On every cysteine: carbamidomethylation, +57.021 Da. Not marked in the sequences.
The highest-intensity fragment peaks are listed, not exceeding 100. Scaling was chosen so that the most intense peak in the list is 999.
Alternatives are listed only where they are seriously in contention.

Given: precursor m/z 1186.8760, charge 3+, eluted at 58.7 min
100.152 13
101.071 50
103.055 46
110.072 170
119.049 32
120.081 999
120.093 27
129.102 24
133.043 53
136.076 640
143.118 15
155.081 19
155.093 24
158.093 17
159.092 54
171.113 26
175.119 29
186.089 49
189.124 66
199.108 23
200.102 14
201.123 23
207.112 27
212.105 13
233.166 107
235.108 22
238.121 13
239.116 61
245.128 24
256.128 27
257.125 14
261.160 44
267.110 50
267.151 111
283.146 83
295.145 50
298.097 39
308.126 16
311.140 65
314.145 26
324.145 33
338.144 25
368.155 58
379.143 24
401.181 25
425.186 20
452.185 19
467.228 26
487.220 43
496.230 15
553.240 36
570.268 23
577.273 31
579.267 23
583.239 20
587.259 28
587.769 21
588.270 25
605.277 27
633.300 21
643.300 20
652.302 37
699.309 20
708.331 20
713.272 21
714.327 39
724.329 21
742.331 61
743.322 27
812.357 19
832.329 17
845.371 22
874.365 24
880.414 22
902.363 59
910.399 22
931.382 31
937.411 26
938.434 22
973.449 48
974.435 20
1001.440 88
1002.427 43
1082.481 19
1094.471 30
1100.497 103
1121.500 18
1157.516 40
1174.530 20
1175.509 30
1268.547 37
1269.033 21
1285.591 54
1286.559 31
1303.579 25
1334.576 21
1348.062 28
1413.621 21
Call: YGPTWHCVVGQQYGSYVTHEANCFAYFFLG (0.90)
PTMs: only the fixed ones; Species: Clonorchis sinensis; Order taken from the database: Y1-W5, Y13-E20, A21-C23, F24-F28, L29-G30
Assigned peaks: {"189.12": "y2", "605.28": "b5", "742.33": "b6", "902.36": "b7", "1001.44": "b8", "1100.50": "b9", "1157.52": "b10", "579.27": "b10++", "1285.59": "b11", "643.30": "b11++", "1413.62": "b12", "1175.51": "b20++", "1348.06": "b23++", "171.11": "y2-H2O", "401.18": "b4-H2O", "587.26": "b5-H2O", "724.33": "b6-H2O", "1082.48": "b9-H2O", "570.27": "b10-H2O++", "1268.55": "b11-NH3", "874.37": "a7", "155.08": "int(GP)", "158.09": "int(GQ-CO)", "186.09": "int(GQ)", "199.11": "int(PT)", "201.12": "int(VT)", "207.11": "int(AY-CO)", "233.17": "int(FL-CO)", "235.11": "int(AY)", "238.12": "int(GPT-H2O)", "239.12": "int(TH)", "256.13": "int(GPT)", "257.13": "int(QQ)", "261.16": "int(FL)", "267.11": "int(HE)", "267.15": "int(FF-CO)", "283.15": "int(YF-CO)", "295.15": "int(FF)", "298.10": "int(HC)", "308.13": "int(YGS)", "311.14": "int(YF)", "314.15": "int(GQQ)", "324.15": "int(WH)", "338.14": "int(HEA)", "368.16": "int(THE)", "379.14": "int(CFA)", "467.23": "int(VTHE)", "101.07": "immonium Q", "110.07": "immonium H", "120.08": "immonium F", "133.04": "immonium C(cam)", "136.08": "immonium Y", "159.09": "immonium W"}

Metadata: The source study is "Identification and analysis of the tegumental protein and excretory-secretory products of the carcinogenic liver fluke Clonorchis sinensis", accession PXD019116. Organisms in this study: Rattus norvegicus and Clonorchis sinensis. Sample details: time: adult stage. Proteins were digested with trypsin. Acquisition was done on LTQ Orbitrap Elite.